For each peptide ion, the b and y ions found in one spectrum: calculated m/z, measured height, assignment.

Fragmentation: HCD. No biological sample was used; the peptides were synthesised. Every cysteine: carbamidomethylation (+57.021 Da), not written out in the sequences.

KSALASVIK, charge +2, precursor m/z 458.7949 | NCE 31
147.113 : 36 <y1>, 216.134 : 6 <b2>, 260.197 : 23 <y2>, 287.171 : 1 <b3>, 359.265 : 7 <y3>, 400.255 : 1 <b4>
446.297 : 10 <y4>, 471.293 : 5 <b5>, 517.334 : 17 <y5>, 558.325 : 8 <b6>, 630.419 : 15 <y6>, 657.393 : 29 <b7>
701.456 : 43 <y7>, 770.477 : 18 <b8>, 788.488 : 100 <y8>

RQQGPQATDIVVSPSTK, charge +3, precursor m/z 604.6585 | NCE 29
147.113 : 3 <y1>, 235.627 : 4 <b4++>, 248.160 : 4 <y2>, 284.154 : 5 <b5++>, 285.167 : 6 <b2>, 335.193 : 3 <y3>
348.183 : 13 <b6++>, 359.211 : 4 <y7++>, 383.701 : 28 <b7++>, 413.226 : 17 <b3>, 415.753 : 1 <y8++>, 432.245 : 43 <y4>
434.225 : 16 <b8++>, 470.247 : 22 <b4>, 491.739 : 33 <b9++>, 519.277 : 51 <y5>, 548.281 : 19 <b10++>, 567.300 : 2 <b5>
597.815 : 8 <b11++>, 618.346 : 100 <y6>, 647.349 : 1 <b12++>, 671.864 : 1 <y13++>, 690.865 : 2 <b13++>, 695.358 : 36 <b6>
717.414 : 90 <y7>, 739.392 : 1 <b14++>, 766.395 : 27 <b7>, 830.498 : 27 <y8>, 867.443 : 8 <b8>, 945.525 : 30 <y9>
982.470 : 64 <b9>, 1046.573 : 14 <y10>, 1095.554 : 18 <b10>, 1117.610 : 7 <y11>, 1194.623 : 5 <b11>

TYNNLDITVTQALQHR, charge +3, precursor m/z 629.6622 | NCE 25
175.119 : 2 <y1>, 265.118 : 17 <b2>, 312.178 : 3 <y2>, 379.161 : 2 <b3>, 427.236 : 2 <y7++>, 440.236 : 4 <y3>
476.770 : 2 <y8++>, 493.204 : 1 <b4>, 527.294 : 5 <y9++>, 553.320 : 4 <y4>, 583.836 : 6 <y10++>, 606.288 : 3 <b5>
641.349 : 22 <y11++>, 697.891 : 13 <y12++>, 752.416 : 5 <y6>, 754.913 : 19 <y13++>, 811.934 : 100 <y14++>, 853.464 : 10 <y7>
893.466 : 5 <y15++>, 952.532 : 4 <y8>, 1053.580 : 8 <y9>, 1166.664 : 2 <y10>, 1281.691 : 2 <y11>

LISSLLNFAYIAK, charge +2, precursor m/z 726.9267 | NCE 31
147.113 : 32 <y1>, 218.150 : 21 <y2>, 227.175 : 88 <b2>, 314.207 : 12 <b3>, 331.234 : 11 <y3>, 401.239 : 26 <b4>
494.297 : 16 <y4>, 514.324 : 11 <b5>, 565.334 : 22 <y5>, 712.403 : 20 <y6>, 826.446 : 50 <y7>, 939.530 : 47 <y8>
1052.614 : 16 <y9>, 1139.646 : 25 <y10>, 1226.678 : 100 <y11>

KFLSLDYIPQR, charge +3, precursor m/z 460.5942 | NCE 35
175.119 : 16 <y1>, 200.619 : 14 <y3++>, 257.161 : 1 <y4++>, 276.171 : 1 <b2>, 303.178 : 6 <y2>, 389.255 : 3 <b3>
400.230 : 100 <y3>, 476.287 : 3 <b4>, 513.314 : 6 <y4>, 589.371 : 3 <b5>, 676.378 : 4 <y5>, 704.398 : 17 <b6>
791.405 : 2 <y6>, 867.461 : 12 <b7>, 980.545 : 1 <b8>

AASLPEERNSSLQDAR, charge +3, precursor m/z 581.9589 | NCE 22
143.081 : 8 <b2>, 175.119 : 1 <y1>, 230.114 : 9 <b3>, 246.156 : 2 <y2>, 343.198 : 5 <b4>, 569.293 : 3 <b6>
588.292 : 2 <y10++>, 652.813 : 3 <y11++>, 701.339 : 100 <y12++>, 757.882 : 7 <y13++>, 801.398 : 31 <y14++>

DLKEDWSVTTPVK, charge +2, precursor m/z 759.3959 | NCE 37
147.113 : 36 <y1>, 229.118 : 5 <b2>, 246.181 : 13 <y2>, 343.234 : 100 <y3>, 357.213 : 4 <b3>, 444.282 : 25 <y4>
486.256 : 18 <b4>, 545.329 : 21 <y5>, 601.283 : 9 <b5>, 644.398 : 9 <y6>, 645.340 : 10 <y11++>, 701.882 : 1 <y12++>
731.430 : 19 <y7>, 787.362 : 3 <b6>, 874.394 : 4 <b7>, 917.509 : 16 <y8>, 973.463 : 2 <b8>, 1032.536 : 17 <y9>
1074.510 : 1 <b9>, 1161.579 : 23 <y10>, 1175.558 : 1 <b10>, 1289.674 : 4 <y11>

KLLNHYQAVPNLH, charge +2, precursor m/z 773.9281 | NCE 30
156.077 : 87 <y1>, 242.186 : 1 <b2>, 269.161 : 23 <y2>, 355.270 : 4 <b3>, 383.204 : 6 <y3>, 449.251 : 1 <b7++>
469.313 : 2 <b4>, 480.257 : 100 <y4>, 484.769 : 7 <b8++>, 534.303 : 9 <b9++>, 539.775 : 4 <y9++>, 579.325 : 7 <y5>
582.830 : 2 <b10++>, 596.797 : 3 <y10++>, 606.372 : 12 <b5>, 639.851 : 8 <b11++>, 650.362 : 5 <y6>, 653.339 : 8 <y11++>
696.393 : 8 <b12++>, 709.881 : 4 <y12++>, 769.436 : 11 <b6>, 778.421 : 4 <y7>, 897.494 : 8 <b7>, 941.484 : 10 <y8>
968.531 : 16 <b8>, 1067.600 : 75 <b9>, 1078.543 : 6 <y9>, 1164.652 : 1 <b10>, 1192.586 : 5 <y10>, 1278.695 : 7 <b11>
1305.670 : 1 <y11>, 1391.779 : 14 <b12>

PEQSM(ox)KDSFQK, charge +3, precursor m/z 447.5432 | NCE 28
147.113 : 52 <y1>, 227.103 : 44 <b2>, 355.161 : 15 <b3>, 416.679 : 23 <b7++>, 442.193 : 41 <b4>, 493.734 : 19 <y8++>
509.272 : 39 <y4>, 557.763 : 52 <y9++>, 589.229 : 16 <b5>, 597.758 : 16 <b10++>, 622.285 : 100 <y10++>, 624.299 : 56 <y5>
752.394 : 19 <y6>

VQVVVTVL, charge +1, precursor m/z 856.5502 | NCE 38
228.134 : 100 <b2>, 231.170 : 1 <y2>, 327.203 : 71 <b3>, 426.271 : 12 <b4>